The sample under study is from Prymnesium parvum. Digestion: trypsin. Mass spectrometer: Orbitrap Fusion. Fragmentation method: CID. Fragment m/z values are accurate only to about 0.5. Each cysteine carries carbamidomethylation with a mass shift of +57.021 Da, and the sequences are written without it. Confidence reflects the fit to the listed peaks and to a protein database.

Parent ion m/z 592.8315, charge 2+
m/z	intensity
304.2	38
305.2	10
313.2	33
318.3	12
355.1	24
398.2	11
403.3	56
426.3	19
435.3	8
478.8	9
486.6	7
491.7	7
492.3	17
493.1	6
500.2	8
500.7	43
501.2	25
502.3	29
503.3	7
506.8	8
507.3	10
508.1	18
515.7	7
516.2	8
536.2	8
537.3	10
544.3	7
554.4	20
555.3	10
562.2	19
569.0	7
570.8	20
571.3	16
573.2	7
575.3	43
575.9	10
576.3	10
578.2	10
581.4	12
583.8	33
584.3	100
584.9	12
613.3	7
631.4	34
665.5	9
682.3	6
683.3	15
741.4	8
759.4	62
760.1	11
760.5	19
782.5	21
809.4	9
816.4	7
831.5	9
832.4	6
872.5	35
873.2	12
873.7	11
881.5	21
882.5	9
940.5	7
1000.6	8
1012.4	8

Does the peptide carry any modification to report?
Negative.

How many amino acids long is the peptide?
10 residues.

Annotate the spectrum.
304.2: y2+ +ER, 403.3: y3+ +V, 502.3: y4+ +V, 631.4: y5+ +E, 759.4: y6+ +Q, 872.5: y7+ +L, 1000.6: y8+ +Q, 500.7: y8++, 313.2: b3+ +IAQ, 426.3: b4+ +L, 554.4: b5+ +Q, 683.3: b6+ +E, 782.5: b7+ +V, 881.5: b8+ +V, 613.3: y5-H2O+, 741.4: y6-H2O+, 537.3: b5-NH3+, 665.5: b6-H2O+, 398.2: a4+, 584.3: parent-H2O++, 503.3: y4+ isotope, 555.3: b5+ isotope, 882.5: b8+ isotope

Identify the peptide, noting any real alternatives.
IAQLQEVVER
P(correct): 0.99